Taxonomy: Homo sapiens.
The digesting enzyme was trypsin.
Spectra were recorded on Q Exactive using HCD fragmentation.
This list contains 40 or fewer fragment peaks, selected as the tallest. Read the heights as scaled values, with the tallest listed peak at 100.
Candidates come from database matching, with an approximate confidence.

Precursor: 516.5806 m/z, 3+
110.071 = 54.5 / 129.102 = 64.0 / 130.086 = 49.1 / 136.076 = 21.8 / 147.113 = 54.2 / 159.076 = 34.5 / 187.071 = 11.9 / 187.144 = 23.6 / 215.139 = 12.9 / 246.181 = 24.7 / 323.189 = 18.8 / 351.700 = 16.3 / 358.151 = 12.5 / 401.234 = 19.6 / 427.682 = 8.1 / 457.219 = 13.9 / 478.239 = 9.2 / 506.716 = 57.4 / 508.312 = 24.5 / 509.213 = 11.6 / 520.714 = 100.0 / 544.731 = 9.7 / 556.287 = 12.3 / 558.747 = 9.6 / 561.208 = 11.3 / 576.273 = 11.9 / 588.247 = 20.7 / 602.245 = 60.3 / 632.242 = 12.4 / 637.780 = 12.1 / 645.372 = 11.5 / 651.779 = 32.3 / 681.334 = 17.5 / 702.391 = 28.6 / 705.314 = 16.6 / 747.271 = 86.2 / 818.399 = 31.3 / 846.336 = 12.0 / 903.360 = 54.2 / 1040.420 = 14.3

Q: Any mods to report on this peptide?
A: Yes: carbamidomethylation on C3.

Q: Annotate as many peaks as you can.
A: 520.714 b9^2; 747.271 b6; 129.102 y1-H2O; 602.245 b10^2; 110.071 imm. H; 903.360 b8; 147.113 y1; 130.086 y1-NH3; 159.076 a2; 651.779 b11^2; 702.391 y6; 246.181 y2; 508.312 y4; 136.076 imm. Y; 401.234 y7^2; 323.189 y5^2; 681.334 y11^2; 351.700 y6^2; 1040.420 b9; 457.219 internal VGHY; 358.151 internal GHY; 632.242 b5; 846.336 b7; 187.071 b2; 645.372 y5; 561.208 internal C[Carbamidomethyl]RED; 478.239 y12^3

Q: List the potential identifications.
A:
1) DAC[Carbamidomethyl]REDVGHYVVK (confidence 0.99)